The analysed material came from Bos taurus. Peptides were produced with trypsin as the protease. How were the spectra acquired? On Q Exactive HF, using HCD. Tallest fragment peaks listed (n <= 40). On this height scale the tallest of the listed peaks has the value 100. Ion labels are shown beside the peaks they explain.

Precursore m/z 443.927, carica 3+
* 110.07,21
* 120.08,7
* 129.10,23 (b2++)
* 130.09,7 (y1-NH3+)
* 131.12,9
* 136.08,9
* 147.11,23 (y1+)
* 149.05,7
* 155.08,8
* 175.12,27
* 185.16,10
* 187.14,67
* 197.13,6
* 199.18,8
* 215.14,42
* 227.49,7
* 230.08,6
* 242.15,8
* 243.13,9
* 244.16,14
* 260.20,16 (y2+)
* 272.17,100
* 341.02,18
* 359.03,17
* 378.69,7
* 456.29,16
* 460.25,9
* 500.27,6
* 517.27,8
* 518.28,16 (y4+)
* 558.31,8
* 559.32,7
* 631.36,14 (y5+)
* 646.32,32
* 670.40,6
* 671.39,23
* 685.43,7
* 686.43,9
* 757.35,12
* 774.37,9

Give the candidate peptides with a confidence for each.
1. KKLEAELEELK - 0.99

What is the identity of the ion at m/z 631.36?
That's y5+ at m/z 631.36, in other words the last 5 residues (LEELK), charge 1+.